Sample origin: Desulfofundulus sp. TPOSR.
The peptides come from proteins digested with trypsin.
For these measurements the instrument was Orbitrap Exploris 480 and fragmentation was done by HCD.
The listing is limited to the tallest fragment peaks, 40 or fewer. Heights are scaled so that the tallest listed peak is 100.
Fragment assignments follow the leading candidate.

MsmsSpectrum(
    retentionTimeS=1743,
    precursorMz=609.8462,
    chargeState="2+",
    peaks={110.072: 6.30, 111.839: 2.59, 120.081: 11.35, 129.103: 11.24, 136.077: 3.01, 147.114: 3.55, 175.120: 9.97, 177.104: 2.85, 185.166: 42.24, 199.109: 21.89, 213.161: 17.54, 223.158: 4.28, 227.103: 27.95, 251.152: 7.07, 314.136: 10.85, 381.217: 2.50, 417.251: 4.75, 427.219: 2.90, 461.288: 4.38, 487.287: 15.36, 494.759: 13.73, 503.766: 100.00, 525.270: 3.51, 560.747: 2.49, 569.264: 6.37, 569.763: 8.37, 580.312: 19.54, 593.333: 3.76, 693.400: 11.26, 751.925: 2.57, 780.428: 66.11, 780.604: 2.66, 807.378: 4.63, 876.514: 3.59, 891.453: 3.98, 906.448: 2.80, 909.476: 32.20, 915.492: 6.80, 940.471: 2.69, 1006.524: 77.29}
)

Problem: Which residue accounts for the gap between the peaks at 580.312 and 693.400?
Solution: Between the peaks lies a gap of 113.088, matching leucine or isoleucine (L/I), for which the residue mass is 113.084.

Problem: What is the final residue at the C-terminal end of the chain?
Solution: Arginine [R].

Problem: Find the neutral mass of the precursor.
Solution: It comes to 1217.678 Da, via (m/z − 1.00728) × 2.

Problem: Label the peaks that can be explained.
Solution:
175.12	y1 +R
417.25	y3 +LE
580.31	y4 +Y
693.40	y5 +I
780.43	y6 +S
909.48	y7 +E
1006.52	y8 +P
503.77	y8 2+
213.16	b2 +VL
891.45	y7-H2O
494.76	y8-H2O 2+
185.17	a2
199.11	internal PE-CO
227.10	internal PE
314.14	internal PES
427.22	internal LPES
136.08	imm. Y

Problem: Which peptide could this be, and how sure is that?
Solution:
  VLPESIYLER 0.99

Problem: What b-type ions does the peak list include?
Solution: b2.